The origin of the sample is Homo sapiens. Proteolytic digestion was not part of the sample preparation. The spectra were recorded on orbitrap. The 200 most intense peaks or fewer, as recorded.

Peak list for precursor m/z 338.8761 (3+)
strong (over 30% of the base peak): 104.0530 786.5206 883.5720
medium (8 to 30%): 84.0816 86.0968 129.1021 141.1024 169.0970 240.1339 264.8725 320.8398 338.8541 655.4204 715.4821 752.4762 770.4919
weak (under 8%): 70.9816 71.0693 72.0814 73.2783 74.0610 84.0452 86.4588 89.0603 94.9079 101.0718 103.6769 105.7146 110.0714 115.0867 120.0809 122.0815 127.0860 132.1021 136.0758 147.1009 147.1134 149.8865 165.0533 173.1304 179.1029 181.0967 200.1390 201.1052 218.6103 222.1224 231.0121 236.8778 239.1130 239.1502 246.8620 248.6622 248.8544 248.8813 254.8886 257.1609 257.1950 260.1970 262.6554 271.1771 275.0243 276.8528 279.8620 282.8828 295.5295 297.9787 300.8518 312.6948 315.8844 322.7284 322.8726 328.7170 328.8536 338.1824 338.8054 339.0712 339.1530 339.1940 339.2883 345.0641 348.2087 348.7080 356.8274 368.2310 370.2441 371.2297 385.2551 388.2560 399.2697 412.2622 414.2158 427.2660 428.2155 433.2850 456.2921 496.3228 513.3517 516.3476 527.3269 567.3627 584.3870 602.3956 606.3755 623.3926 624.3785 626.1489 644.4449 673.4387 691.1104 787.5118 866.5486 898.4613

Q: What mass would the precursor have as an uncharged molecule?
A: 1013.606 Da; that is (m/z − 1.00728) times 3.

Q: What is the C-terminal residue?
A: L/I (leucine or isoleucine).

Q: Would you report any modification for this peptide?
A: No reportable modification.

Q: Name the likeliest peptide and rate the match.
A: MPAAKKQKL
P(correct): 99%

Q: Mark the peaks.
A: y1+ 132.1021; y2+ 260.1970; y3+ 388.2560; y4+ 516.3476; y5+ 644.4449; y5++ 322.7284; y6+ 715.4821; y7+ 786.5206; y8+ 883.5720; y3-H2O+ 370.2441; y3-NH3+ 371.2297; y8-NH3+ 866.5486; a2+ 201.1052; PA-CO internal 141.1024; PA internal 169.0970; AK internal 200.1390; PAA internal 240.1339; KQ internal 257.1609; KK internal 257.1950; AAK internal 271.1771; PAAK internal 368.2310; KKQ internal 385.2551; AAKK internal 399.2697; AKKQ internal 456.2921; PAAKK internal 496.3228; KKQK internal 513.3517; PAAKKQ internal 624.3785; Q-NH3 immonium 84.0452; K-NH3 immonium 84.0816; L/I immonium 86.0968; Q immonium 101.0718; M immonium 104.0530

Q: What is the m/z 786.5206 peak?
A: The annotation at m/z 786.5206 is y7+, which stands for the last 7 residues (AAKKQKL), charge 1+.

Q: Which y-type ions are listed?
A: y1, y2, y3, y4, y5, y6, y7 and y8.

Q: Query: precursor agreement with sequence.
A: The theoretical m/z is 338.8758, which gives an error of +0.9 ppm.